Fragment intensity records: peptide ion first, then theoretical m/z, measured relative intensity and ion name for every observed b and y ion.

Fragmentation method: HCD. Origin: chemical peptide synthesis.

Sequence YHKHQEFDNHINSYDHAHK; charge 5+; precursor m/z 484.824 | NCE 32
147.113 37 y1
246.638 33 y4++
284.172 33 y2
301.130 100 b2
355.209 28 y3
407.863 14 y10+++
412.196 18 b6++
429.199 14 y7++
446.199 16 b10+++
484.220 13 y12+++
486.220 49 y8++
492.268 17 y4
533.243 26 y13+++
542.762 14 y9++
543.244 48 b8++
600.265 40 b9++
607.295 41 y5
611.292 11 y10++
643.615 16 b15+++
668.794 28 b10++
770.358 13 y6
782.358 14 b12++
857.390 16 y7
964.919 15 b15++
971.433 25 y8

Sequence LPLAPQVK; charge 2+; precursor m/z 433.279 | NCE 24
147.113 7 y1
211.144 13 b2
324.228 4 b3
376.737 100 y7++
471.293 11 y4
542.330 12 y5
655.414 18 y6
752.466 7 y7

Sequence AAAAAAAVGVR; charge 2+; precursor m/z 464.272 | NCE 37
143.081 98 b2
175.119 22 y1
214.119 100 b3
251.161 1 y5++
274.187 3 y2
285.156 39 b4
286.679 1 y6++
322.198 1 y7++
331.209 20 y3
356.193 15 b5
427.230 3 b6
430.277 22 y4
498.267 1 b7
501.314 36 y5
572.352 56 y6
643.389 59 y7
714.426 34 y8
785.463 25 y9
856.500 2 y10

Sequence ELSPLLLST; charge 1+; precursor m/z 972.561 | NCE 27
207.098 4 y2
243.134 4 b2
330.166 7 b3
427.219 7 b4
433.266 8 y4
540.303 38 b5
643.403 69 y6
653.387 100 b6
730.435 16 y7
766.471 59 b7
853.503 15 b8

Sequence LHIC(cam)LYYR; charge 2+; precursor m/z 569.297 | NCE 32
175.119 21 y1
251.150 93 b2
364.234 17 b3
501.246 8 y3
512.755 51 y7++
614.330 7 y4
774.360 55 y5
887.444 100 y6

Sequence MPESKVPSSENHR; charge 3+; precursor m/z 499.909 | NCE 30
175.119 18 y1
312.178 4 y2
358.143 4 b3
413.694 39 y7++
463.228 6 y8++
570.791 20 y10++
635.313 16 y11++
642.295 16 y5
683.839 67 y12++
729.327 6 y6
826.380 100 y7
925.449 12 y8

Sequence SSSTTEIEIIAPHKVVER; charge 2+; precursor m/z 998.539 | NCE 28
175.119 11 y1
363.151 12 b4
403.230 13 y3
502.298 11 y4
593.241 22 b6
706.325 12 b7
766.943 12 y13++
817.467 10 y14++
835.368 18 b8
864.505 100 y7
935.542 72 y8
948.452 19 b9
1048.626 60 y9
1161.710 41 y10
1290.753 67 y11
1403.837 34 y12
1633.927 11 y14

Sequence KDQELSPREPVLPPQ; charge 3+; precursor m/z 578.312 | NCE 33
147.076 27 y1
244.129 85 y2
341.182 100 y3
372.188 2 b3
454.266 1 y4
477.754 1 b8++
501.230 2 b4
542.275 10 b9++
560.311 1 y10++
590.801 12 b10++
614.314 3 b5
640.336 63 b11++
696.878 73 b12++
701.346 2 b6
745.404 7 y13++
779.430 6 y7
793.930 1 b14++
798.399 1 b7
802.918 1 y14++
935.531 1 y8
954.500 1 b8
1083.543 1 b9
1279.664 3 b11

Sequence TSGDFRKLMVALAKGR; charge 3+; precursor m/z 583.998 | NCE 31
175.119 16 y1
189.087 33 b2
216.140 3 y4++
232.140 11 y2
246.108 1 b3
272.682 12 y5++
308.200 17 y6++
357.735 13 y7++
360.235 25 y3
361.135 9 b4
396.704 2 b7++
423.255 9 y8++
431.272 68 y4
453.246 22 b8++
479.797 6 y9++
518.766 25 b9++
543.844 1 y10++
544.357 67 y5
568.300 27 b10++
603.819 17 b11++
615.394 100 y6
621.895 2 y11++
660.361 19 b12++
664.305 3 b6
695.429 39 y12++
714.462 37 y7
752.943 9 y13++
759.927 4 b14++
781.453 69 y14++
788.437 3 b15++
792.400 13 b7
824.969 37 y15++
845.503 15 y8
905.484 6 b8
1036.524 8 b9
1135.593 3 b10
1206.630 2 b11

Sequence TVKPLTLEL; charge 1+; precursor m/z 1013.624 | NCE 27
329.218 2 b3
426.271 4 b4
475.276 4 y4
539.355 13 b5
640.403 12 b6
685.413 100 y6
753.487 28 b7
813.508 33 y7
882.529 26 b8

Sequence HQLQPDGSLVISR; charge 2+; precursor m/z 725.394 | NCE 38
175.119 17 y1
262.151 7 y2
266.125 81 b2
375.235 8 y3
379.209 22 b3
474.303 7 y4
507.267 15 b4
587.388 5 y5
674.420 3 y6
719.347 1 b6
731.441 85 y7
846.468 10 y8
863.401 1 b8
943.521 100 y9
976.485 1 b9
1071.579 21 y10
1075.553 1 b10
1184.663 55 y11
1312.722 11 y12

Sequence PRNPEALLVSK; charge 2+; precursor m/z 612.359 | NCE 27
147.113 26 y1
234.145 100 y2
254.161 12 b2
333.172 5 b6++
333.213 34 y3
368.204 6 b3
389.714 35 b7++
446.256 50 b8++
495.790 18 b9++
539.306 11 b10++
559.381 4 y5
563.833 4 y10++
630.419 8 y6
665.337 12 b6
778.421 51 b7
856.514 12 y8
891.505 83 b8
970.557 12 y9
990.573 96 b9
1077.605 22 b10

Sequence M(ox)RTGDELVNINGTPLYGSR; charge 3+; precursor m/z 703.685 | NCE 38
175.119 36 y1
319.172 6 y3
410.187 4 b7++
482.236 25 y4
577.240 23 b5
595.320 19 y5
692.373 100 y6
706.282 75 b6
793.420 6 y7
819.367 79 b7
850.442 40 y8
964.485 78 y9
1032.478 31 b9
1077.569 15 y10
1191.612 19 y11

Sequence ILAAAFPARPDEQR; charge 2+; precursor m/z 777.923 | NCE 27
175.119 40 y1
227.175 11 b2
298.213 11 b3
303.178 93 y2
432.220 100 y3
440.287 6 b5
484.749 10 y8++
558.283 7 y9++
587.355 10 b6
629.320 10 y11++
644.300 13 y5
664.839 15 y12++
911.546 15 b9
968.491 16 y8
1123.626 88 b11
1252.668 75 b12
1380.727 19 b13